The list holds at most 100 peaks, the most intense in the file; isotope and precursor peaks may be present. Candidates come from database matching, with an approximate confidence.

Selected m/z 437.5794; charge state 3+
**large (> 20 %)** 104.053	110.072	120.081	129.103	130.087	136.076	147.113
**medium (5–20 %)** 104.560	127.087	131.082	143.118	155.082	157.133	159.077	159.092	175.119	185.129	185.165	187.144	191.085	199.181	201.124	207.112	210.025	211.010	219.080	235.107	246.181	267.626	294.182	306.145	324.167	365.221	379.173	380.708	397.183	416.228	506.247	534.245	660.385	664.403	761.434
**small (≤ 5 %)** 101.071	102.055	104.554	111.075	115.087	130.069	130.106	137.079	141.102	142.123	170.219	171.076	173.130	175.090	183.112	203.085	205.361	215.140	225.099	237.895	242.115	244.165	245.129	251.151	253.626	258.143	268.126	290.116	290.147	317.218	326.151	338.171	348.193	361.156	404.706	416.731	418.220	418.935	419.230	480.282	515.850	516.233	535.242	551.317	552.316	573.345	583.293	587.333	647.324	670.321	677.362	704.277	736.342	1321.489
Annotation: 147.113 y1 +K | 246.181 y2 +V | 317.218 y3 +A | 480.282 y4 +Y | 551.317 y5 +A | 664.403 y6 +L | 587.333 y11 2+ | 225.099 b2 +HS | 326.151 b3 +T | 397.183 b4 +A | 534.245 b5 +H | 267.626 b5 2+ | 647.324 b6 +L | 324.167 b6 2+ | 380.708 b7 2+ +L | 416.228 b8 2+ +A | 129.103 y1-H2O | 130.087 y1-NH3 | 379.173 b4-H2O | 516.233 b5-H2O | 506.247 a5 | 157.133 internal LA-CO | 185.129 internal LA | 207.112 internal AY-CO | 235.107 internal AY | 251.151 internal HL | 306.145 internal AYA | 348.193 internal LAY | 419.230 internal LAYA | 110.072 imm H | 136.076 imm Y | 111.075 imm H isotope | 130.106 y1-H2O isotope | 137.079 imm Y isotope | 268.126 b5 2+ isotope | 416.731 b8 2+ isotope | 552.316 y5 isotope
Sequence: HSTAHLLAYAVK
Chance of being right: 99%
Calculated mass: 1309.7143 Da; Share of listed intensity explained: 57%; Cleavages seen: 11 of 11; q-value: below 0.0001; Protein match: Threonine--tRNA ligase (thrS, Q7WKF7); Residues: 78-89; Taxon: Bordetella bronchiseptica; Neutral mass: 1309.716 Da

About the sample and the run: Organism: Bordetella bronchiseptica. The sample: material: cells; medium: Stainer-Scholte medium. The digesting enzyme was trypsin. The instrument was Q Exactive.